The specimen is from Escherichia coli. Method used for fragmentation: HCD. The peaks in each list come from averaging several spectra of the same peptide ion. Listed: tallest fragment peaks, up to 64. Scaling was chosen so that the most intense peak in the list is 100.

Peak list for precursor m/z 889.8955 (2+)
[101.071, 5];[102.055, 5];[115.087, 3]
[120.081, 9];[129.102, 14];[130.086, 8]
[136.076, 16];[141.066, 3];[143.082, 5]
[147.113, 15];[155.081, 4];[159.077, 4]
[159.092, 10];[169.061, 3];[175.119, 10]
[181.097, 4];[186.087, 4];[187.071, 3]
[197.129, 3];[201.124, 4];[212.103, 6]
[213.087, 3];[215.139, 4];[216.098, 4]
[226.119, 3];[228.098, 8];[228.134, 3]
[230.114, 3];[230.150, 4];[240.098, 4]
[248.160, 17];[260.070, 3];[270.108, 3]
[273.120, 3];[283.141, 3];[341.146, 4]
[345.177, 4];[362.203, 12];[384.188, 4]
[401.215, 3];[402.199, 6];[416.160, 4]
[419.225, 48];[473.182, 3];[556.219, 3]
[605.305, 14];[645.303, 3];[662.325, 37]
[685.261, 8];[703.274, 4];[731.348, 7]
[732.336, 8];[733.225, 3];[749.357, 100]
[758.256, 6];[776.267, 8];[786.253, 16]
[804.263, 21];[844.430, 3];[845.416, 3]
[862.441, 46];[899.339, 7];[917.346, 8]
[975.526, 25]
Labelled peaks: y1 +K (147.113), y2 +T (248.160), y3 +N (362.203), y4 +G (419.225), y5 +W (605.305), y6 +G (662.325), y7 +S (749.357), y8 +I (862.441), y9 +L (975.526), b8 (804.263), b9 +L (917.346), y1-H2O (129.102), y1-NH3 (130.086), y2-H2O (230.150), y3-NH3 (345.177), y4-H2O (401.215), y4-NH3 (402.199), y6-NH3 (645.303), y7-H2O (731.348), y7-NH3 (732.336), y8-H2O (844.430), y8-NH3 (845.416), b8-H2O (786.253), b9-H2O (899.339), a8 (776.267), int AA-CO (115.087), int GT-H2O (141.066), int AA (143.082), int GT (159.077), int IS (201.124), int AGT-H2O (212.103), int NT (216.098), int AGT (230.114), int GNT (273.120), imm E (102.055), imm W (159.092)
What it could be:
1. C[Pyro-carbamidomethyl]AAAGTEC[Carbamidomethyl]LISGWGNTK, confident
PTMs: cyclised carbamidomethylation on C1 and carbamidomethylation on C8; Calculated monoisotopic mass: 1777.7764 Da; Residues whose order the peaks leave open: C1-C8